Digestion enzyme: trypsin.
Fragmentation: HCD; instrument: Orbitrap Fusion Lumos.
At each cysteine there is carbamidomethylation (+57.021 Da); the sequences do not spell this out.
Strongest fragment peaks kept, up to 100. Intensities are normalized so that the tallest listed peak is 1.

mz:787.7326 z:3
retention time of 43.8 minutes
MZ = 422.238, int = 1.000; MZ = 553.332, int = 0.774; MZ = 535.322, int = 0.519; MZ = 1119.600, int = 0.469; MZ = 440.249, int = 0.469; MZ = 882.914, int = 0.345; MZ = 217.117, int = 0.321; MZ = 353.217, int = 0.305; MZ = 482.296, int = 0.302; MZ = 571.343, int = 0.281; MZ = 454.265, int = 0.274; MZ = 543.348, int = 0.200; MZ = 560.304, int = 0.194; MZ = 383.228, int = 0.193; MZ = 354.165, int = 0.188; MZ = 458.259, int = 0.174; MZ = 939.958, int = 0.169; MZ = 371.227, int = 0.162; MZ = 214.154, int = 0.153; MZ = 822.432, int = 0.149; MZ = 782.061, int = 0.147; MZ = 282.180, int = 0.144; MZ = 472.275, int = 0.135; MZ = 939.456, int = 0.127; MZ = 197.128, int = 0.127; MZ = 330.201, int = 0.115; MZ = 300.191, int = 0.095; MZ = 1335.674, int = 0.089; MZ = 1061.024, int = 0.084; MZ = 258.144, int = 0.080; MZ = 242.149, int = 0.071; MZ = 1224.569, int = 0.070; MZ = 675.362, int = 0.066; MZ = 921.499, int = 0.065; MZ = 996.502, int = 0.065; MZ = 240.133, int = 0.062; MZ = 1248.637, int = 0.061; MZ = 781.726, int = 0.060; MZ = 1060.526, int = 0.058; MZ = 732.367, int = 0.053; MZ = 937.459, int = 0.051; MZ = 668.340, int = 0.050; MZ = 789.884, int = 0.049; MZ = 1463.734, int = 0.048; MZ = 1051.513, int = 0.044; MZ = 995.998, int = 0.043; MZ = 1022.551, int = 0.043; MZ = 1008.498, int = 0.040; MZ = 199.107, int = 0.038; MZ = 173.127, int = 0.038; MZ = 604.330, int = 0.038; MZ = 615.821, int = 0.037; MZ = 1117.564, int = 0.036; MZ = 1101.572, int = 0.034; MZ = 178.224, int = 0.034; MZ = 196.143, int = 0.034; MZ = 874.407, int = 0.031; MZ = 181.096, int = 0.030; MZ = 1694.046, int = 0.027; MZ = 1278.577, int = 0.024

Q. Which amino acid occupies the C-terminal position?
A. That is lysine (K).

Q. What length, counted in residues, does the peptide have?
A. 22 residues.

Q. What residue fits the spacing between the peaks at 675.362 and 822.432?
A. A gap of 147.070 fits phenylalanine (F), residue mass 147.068.

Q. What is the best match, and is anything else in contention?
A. QIELIGEDGASEPTVFAEKAEK - very high

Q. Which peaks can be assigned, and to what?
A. 214.154 is a2, 242.149 is b2, 258.144 is y2-H2O, 354.165 is b3-NH3, 458.259 is y4-NH3, 560.304 is y10++, 604.330 is y5, 615.821 is y11-H2O++, 668.340 is y12++, 675.362 is y6, 732.367 is y14++, 781.726 is precursor-H2O+++, 782.061 is precursor-NH3+++, 789.884 is y15++, 822.432 is y7, 874.407 is y17-NH3++, 882.914 is y17++, 921.499 is y8, 937.459 is b9-H2O, 939.456 is y18++, 939.958 is y18++ 13C, 995.998 is y19++, 996.502 is y19++ 13C, 1008.498 is b10-H2O, 1022.551 is y9, 1051.513 is y20-H2O++, 1060.526 is y20++, 1061.024 is y20++ 13C, 1119.600 is y10, 1224.569 is b12-H2O, 1248.637 is y11, 1335.674 is y12, 1463.734 is y14